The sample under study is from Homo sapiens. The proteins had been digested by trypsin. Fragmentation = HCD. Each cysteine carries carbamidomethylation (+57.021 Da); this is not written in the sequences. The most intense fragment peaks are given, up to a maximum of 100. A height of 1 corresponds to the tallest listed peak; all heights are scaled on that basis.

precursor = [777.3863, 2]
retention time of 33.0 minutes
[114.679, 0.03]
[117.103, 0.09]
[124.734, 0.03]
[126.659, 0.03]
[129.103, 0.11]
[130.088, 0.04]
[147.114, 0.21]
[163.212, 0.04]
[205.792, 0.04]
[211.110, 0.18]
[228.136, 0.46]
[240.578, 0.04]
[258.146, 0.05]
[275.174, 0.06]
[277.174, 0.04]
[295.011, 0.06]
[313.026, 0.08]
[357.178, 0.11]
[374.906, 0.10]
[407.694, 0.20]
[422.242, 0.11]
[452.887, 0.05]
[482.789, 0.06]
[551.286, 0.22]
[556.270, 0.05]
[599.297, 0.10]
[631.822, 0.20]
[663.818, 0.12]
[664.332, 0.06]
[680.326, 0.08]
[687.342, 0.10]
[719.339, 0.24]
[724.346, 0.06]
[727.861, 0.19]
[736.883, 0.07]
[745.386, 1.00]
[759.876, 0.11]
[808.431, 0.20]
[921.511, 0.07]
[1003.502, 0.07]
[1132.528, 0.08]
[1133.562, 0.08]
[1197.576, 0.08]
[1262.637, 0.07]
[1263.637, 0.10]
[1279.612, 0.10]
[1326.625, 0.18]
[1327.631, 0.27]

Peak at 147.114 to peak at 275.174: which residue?
Observed difference: 128.060. Matching residue: glutamine (Q). Residue mass: 128.059.

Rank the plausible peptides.
VQEEM[+15.9949]LKEEFQK
Reliability: firm

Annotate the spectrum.
129.103 y(1)-H2O; 130.088 y(1)-NH3; 147.114 y(1); 211.110 b(2)-NH3; 228.136 b(2); 258.146 y(2)-NH3; 275.174 y(2); 357.178 b(3); 422.242 y(3); 551.286 y(4); 599.297 y(9)++; 631.822 y(10)-CH4SO++; 663.818 y(10)++; 680.326 y(5); 719.339 y(11)-NH3++; 727.861 y(11)++; 745.386 precursor-CH4SO++; 808.431 y(6); 921.511 y(7); 1132.528 b(9); 1197.576 y(9); 1262.637 y(10)-CH4SO; 1263.637 y(10)-CH4SO isotope; 1279.612 b(10); 1326.625 y(10); 1327.631 y(10) isotope

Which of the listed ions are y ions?
y1, y2, y3, y4, y5, y6, y7, y9, y10 and y11.

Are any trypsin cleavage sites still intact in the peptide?
The enzyme failed to cut after K7, giving a count of 1.

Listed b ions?
b2, b3, b9 and b10.

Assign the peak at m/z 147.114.
The peak at m/z 147.114 is the ion y(1), which here means the last residue (K), charge 1+.